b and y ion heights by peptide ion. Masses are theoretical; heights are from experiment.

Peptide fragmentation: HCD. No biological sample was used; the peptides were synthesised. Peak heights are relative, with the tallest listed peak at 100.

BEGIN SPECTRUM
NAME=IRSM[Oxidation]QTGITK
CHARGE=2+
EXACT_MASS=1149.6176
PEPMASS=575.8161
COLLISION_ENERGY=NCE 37
#MZ, Rel. Int., assignment
147.113, 67, y1
248.160, 100, y2
270.192, 3, b2
361.245, 3, y3
367.187, 4, b6^2
395.697, 6, b7^2
418.266, 5, y4
502.763, 4, b9^2
504.260, 9, b4
790.388, 65, b7
903.472, 32, b8
1004.519, 4, b9
END SPECTRUM

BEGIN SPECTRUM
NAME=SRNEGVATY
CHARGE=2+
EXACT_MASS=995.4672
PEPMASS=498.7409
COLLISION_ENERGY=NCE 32
#MZ, Rel. Int., assignment
182.081, 89, y1
244.140, 3, b2
272.627, 4, b5^2
283.129, 55, y2
322.162, 2, b6^2
354.166, 3, y3
357.680, 2, b7^2
358.183, 3, b3
408.204, 8, b8^2
487.226, 12, b4
544.247, 34, b5
643.316, 85, b6
714.353, 100, b7
815.401, 31, b8
END SPECTRUM

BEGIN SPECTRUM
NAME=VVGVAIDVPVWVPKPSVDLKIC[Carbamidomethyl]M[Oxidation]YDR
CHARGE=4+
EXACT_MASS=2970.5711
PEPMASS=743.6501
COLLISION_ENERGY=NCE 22
#MZ, Rel. Int., assignment
175.119, 3, y1
199.144, 66, b2
256.166, 39, b3
355.234, 41, b4
426.271, 21, b5
437.183, 1, y6^2
539.355, 11, b6
557.773, 13, y8^2
579.960, 2, y14^3
612.983, 1, y15^3
654.382, 4, b7
675.010, 1, y16^3
740.383, 41, y18^3
753.451, 2, b8
756.863, 2, y12^2
760.275, 1, y5
773.406, 16, y19^3
811.748, 45, y20^3
849.443, 50, y21^3
869.437, 11, y14^2
873.122, 100, y22^3
906.145, 6, y23^3
918.971, 4, y15^2
925.152, 82, y24^3
929.527, 1, b18^2
958.175, 2, y25^3
1012.011, 3, y16^2
1061.545, 1, y17^2
1110.071, 30, y18^2
1159.605, 2, y19^2
1217.119, 4, y20^2
1273.661, 1, y21^2
1309.179, 1, y22^2
END SPECTRUM

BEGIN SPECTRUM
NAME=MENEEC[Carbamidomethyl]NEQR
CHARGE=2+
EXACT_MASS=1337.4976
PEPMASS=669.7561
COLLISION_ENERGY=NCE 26
#MZ, Rel. Int., assignment
175.119, 16, y1
261.090, 69, b2
303.178, 20, y2
375.133, 19, b3
432.220, 10, y3
504.176, 14, b4
539.715, 42, y8^2
546.263, 30, y4
604.236, 15, y9^2
633.218, 10, b5
706.294, 85, y5
835.336, 89, y6
964.379, 35, y7
1078.422, 100, y8
END SPECTRUM

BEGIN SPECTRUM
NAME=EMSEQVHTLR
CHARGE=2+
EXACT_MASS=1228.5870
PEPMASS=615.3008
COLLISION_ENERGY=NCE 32
#MZ, Rel. Int., assignment
175.119, 25, y1
261.090, 17, b2
288.203, 16, y2
348.122, 5, b3
377.222, 3, y6^2
389.251, 47, y3
441.743, 5, y7^2
485.259, 45, y8^2
526.310, 99, y4
550.779, 18, y9^2
605.224, 4, b5
625.378, 62, y5
704.292, 3, b6
753.437, 47, y6
841.351, 3, b7
882.479, 27, y7
969.511, 100, y8
1100.552, 4, y9
END SPECTRUM

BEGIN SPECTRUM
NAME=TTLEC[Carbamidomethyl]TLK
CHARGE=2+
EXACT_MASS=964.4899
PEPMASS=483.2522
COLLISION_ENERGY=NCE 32
#MZ, Rel. Int., assignment
147.113, 11, y1
203.103, 31, b2
260.197, 10, y2
361.245, 9, y3
382.205, 6, y6^2
521.275, 29, y4
650.318, 56, y5
763.402, 100, y6
864.450, 21, y7
END SPECTRUM

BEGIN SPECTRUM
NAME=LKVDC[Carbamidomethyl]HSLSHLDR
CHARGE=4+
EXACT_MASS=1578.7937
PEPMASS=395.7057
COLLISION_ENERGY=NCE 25
#MZ, Rel. Int., assignment
175.119, 9, y1
202.119, 1, y3^2
242.186, 6, b2
270.648, 9, y4^2
290.146, 8, y2
314.164, 7, y5^2
322.170, 4, y8^3
341.255, 2, b3
370.706, 3, y6^2
375.514, 53, y9^3
377.189, 2, b6^2
393.198, 2, b10^3
403.230, 22, y3
413.856, 18, y10^3
414.222, 19, y7^2
420.705, 1, b7^2
446.879, 100, y11^3
456.282, 9, b4
477.247, 1, b8^2
482.752, 14, y8^2
489.577, 60, y12^3
520.763, 2, b9^2
540.289, 6, y4
562.767, 16, y9^2
589.293, 1, b10^2
616.312, 1, b5
620.280, 32, y10^2
627.321, 12, y5
669.815, 8, y11^2
740.405, 4, y6
753.371, 1, b6
827.437, 4, y7
840.403, 1, b7
964.496, 1, y8
1040.519, 1, b9
END SPECTRUM

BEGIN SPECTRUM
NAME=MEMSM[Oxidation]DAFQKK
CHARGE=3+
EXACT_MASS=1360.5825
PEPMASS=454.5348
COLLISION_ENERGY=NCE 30
#MZ, Rel. Int., assignment
147.113, 69, y1
261.090, 73, b2
275.208, 60, y2
275.671, 22, y4^2
311.190, 37, y5^2
368.703, 4, y6^2
403.266, 38, y3
442.221, 37, y7^2
485.737, 100, y8^2
550.335, 83, y4
551.257, 83, y9^2
615.778, 44, y10^2
621.372, 81, y5
736.399, 92, y6
741.225, 16, b6
883.434, 22, y7
970.466, 45, y8
END SPECTRUM

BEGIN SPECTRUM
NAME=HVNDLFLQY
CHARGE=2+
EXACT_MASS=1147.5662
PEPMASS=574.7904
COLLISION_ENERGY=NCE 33
#MZ, Rel. Int., assignment
182.081, 23, y1
237.135, 12, b2
290.148, 2, b5^2
310.140, 9, y2
351.178, 2, b3
363.682, 2, b6^2
423.224, 1, y3
466.204, 24, b4
579.289, 54, b5
726.357, 100, b6
839.441, 24, b7
967.500, 5, b8
END SPECTRUM

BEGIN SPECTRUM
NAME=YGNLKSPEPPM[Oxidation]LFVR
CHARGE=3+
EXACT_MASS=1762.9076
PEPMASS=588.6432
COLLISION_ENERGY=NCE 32
#MZ, Rel. Int., assignment
175.119, 9, y1
221.092, 9, b2
274.187, 3, y2
335.135, 20, b3
380.703, 4, b7^2
389.718, 30, y6^2
421.256, 8, y3
438.244, 100, y7^2
445.224, 1, b8^2
448.219, 10, b4
493.751, 4, b9^2
534.340, 15, y4
542.277, 1, b10^2
576.314, 5, b5
594.808, 1, y10^2
615.795, 1, b11^2
658.855, 4, y11^2
663.346, 20, b6
681.375, 9, y5
760.399, 10, b7
778.428, 43, y6
800.929, 2, y14^2
875.481, 26, y7
889.441, 34, b8
986.494, 3, b9
1101.576, 5, y9
1188.608, 3, y10
END SPECTRUM